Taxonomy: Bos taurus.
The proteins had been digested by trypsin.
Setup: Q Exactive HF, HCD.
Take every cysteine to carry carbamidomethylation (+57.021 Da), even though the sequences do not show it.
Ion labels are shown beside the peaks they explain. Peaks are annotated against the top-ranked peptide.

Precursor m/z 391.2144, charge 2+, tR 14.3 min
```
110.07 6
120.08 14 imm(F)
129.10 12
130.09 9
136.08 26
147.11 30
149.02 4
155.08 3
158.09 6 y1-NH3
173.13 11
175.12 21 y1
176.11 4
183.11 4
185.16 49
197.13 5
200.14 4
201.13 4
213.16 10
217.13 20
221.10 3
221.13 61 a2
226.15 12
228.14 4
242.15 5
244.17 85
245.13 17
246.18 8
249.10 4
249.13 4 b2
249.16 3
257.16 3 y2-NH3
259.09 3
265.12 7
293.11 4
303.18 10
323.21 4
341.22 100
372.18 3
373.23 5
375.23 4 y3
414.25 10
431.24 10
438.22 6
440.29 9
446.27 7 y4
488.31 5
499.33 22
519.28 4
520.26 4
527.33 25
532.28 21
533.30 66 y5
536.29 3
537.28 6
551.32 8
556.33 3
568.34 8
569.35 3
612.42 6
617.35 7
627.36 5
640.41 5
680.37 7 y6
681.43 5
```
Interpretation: TFSATVR [98%]
Modifications: none | Elemental formula: C34H56N10O11 | Error: +1.6 ppm | Explained intensity: 23% | Backbone bonds with an ion: 5 of 6 | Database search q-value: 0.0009 | Protein: Calcium regulated heat stable protein 1 (CARHSP1, A0AAA9TBX6) | Protein's organism: Bos taurus | Order not shown by the fragments: T5-V6